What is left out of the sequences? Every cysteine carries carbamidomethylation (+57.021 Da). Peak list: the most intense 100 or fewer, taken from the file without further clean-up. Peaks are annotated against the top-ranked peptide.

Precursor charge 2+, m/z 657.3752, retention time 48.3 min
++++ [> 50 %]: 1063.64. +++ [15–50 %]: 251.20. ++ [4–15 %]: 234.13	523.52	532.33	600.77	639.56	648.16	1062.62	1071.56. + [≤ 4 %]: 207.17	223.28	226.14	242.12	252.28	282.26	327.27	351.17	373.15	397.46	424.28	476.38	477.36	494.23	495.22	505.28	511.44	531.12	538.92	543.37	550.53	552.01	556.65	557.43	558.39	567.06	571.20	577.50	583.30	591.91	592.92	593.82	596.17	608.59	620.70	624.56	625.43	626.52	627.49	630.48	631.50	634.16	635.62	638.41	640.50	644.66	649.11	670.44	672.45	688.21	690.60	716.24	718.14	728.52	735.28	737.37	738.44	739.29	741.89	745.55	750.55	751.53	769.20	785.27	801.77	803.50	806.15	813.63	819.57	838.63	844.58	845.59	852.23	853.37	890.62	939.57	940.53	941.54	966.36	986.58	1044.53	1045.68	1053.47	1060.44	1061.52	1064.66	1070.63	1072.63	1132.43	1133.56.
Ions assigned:
511.44	y4+
838.63	y7+ +TII
1063.64	y9+ +PQ
532.33	y9++
251.20	b2+ +IH
494.23	y4-NH3+
523.52	y9-H2O++
591.91	y10-H2O++
648.16	prec-H2O++
495.22	y4-NH3+ iso1
1064.66	y9+ iso1
Possible peptides:
1. IHPQTIISGWR(+6): 99%
Elemental formula: C54[13C]6H94N18O15 | Calculated mass: 1312.7347 Da | Explained intensity: 59% | Source protein: T-complex protein 1 subunit beta (Cct2, P80314) | Location: 121-131

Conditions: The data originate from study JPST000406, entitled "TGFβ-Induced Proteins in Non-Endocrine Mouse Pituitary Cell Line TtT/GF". The material is from Mus musculus. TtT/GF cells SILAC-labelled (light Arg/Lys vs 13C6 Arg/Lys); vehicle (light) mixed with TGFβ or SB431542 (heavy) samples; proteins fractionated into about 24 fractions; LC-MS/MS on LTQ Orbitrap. The sample: strain: TtT/GF; material: cultured cells; silac mix: vehicle (light) and TGFβ (heavy); fraction: fraction 24. The proteins were cleaved with trypsin. Spectrometer: LTQ Orbitrap. Fragments were measured at unit resolution, so match them within 0.5 m/z.